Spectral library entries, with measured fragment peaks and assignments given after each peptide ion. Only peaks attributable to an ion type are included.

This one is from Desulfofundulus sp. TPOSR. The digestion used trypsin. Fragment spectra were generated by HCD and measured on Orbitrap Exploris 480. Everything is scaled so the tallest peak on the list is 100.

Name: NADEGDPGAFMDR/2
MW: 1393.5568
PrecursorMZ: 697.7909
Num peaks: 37
102.056 2 imm. E
120.082 2 imm. F
155.083 1 internal PG
158.093 22 a2
159.077 1 internal AD-CO
169.061 4 b2-NH3
175.120 9 y1
186.088 24 b2
187.073 2 internal AD
217.084 2 internal DE-CO
226.120 1 internal PGA
245.078 7 internal DE
283.105 2 b3-H2O
284.089 5 b3-NH3
290.148 2 y2
301.115 8 b3
302.098 4 internal DEG
316.117 1 internal ADE
397.188 8 y7++
413.135 1 b4-NH3
417.126 5 internal DEGD
421.188 4 y3
430.159 3 b4
470.157 1 b5-NH3
568.257 7 y4
584.200 1 b6-H2O
585.187 1 b6-NH3
602.207 3 b6
639.293 2 y5
775.367 2 y7-H2O
776.343 3 y7-NH3
793.370 100 y7
908.398 5 y8
965.419 18 y9
1076.458 2 y10-H2O
1094.463 10 y10
1209.492 18 y11
How sure: 0.99

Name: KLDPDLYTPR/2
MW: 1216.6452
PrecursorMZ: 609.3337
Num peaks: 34
101.108 5 a1
136.076 21 imm. Y
171.113 1 internal TP-CO
175.121 4 y1
185.093 1 internal DP-CO
199.109 7 internal TP
213.088 2 internal DP
224.177 4 b2-H2O
225.161 2 b2-NH3
242.188 6 b2
255.148 4 y2-NH3
272.175 4 y2
326.175 2 internal LDP
328.117 2 internal DPD
329.222 2 a3
339.206 5 b3-H2O
340.186 5 b3-NH3
357.215 26 b3
373.223 3 y3
431.231 5 y7++
441.199 1 internal LDPD
488.748 3 y8++
536.286 6 y4
569.294 2 b5
600.330 2 precursor-H2O++
600.819 7 precursor-NH3++
649.372 19 y5
764.402 5 y6
845.440 2 b7
861.451 100 y7
959.454 2 y8-NH3
976.478 40 y8
1071.558 2 y9-H2O
1089.558 21 y9
How sure: 0.99

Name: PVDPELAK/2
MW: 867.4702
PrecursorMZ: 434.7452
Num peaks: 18
129.103 24 y1-H2O
130.087 9 y1-NH3
147.113 22 y1
169.134 100 a2
197.129 32 b2
218.152 16 y2
227.105 17 internal PE
312.155 27 b3
331.238 15 y3
340.189 17 internal PEL
342.133 19 internal DPE
411.226 11 internal PELA
455.217 13 internal DPEL
538.253 18 b5
557.332 100 y5
651.339 9 b6
672.362 72 y6
771.429 52 y7
How sure: 0.99

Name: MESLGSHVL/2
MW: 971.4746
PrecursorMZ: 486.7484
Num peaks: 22
102.056 26 imm. E
104.054 100 imm. M
110.072 20 imm. H
233.097 95 a2
240.136 11 internal SLG-H2O
258.147 8 internal SLG
261.092 61 b2
282.123 15 internal GSH
330.113 11 b3-H2O
348.125 16 b3
362.662 5 b7-H2O++
368.232 18 y3
371.666 8 b7++
381.190 11 internal GSHV
395.205 6 internal LGSH
494.278 13 y5-H2O
512.286 32 y5
625.370 13 y6
694.399 7 y7-H2O
712.403 86 y7
823.438 9 y8-H2O
841.443 29 y8
How sure: 0.99

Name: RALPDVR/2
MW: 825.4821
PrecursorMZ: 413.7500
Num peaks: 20
112.088 2 imm. R-NH3
129.113 2 a1
157.109 2 y1-H2O
158.094 5 y1-NH3
175.120 14 y1
185.093 1 internal PD-CO
211.121 2 b2-NH3
211.147 1 internal LP
213.088 3 internal PD
228.147 1 b2
257.164 4 y2-NH3
274.189 100 y2
341.232 4 b3
405.237 5 precursor-NH3++
438.279 3 b4
486.271 3 y4
536.284 10 b5-NH3
553.312 98 b5
652.386 3 b6
670.395 4 y6
How sure: 0.98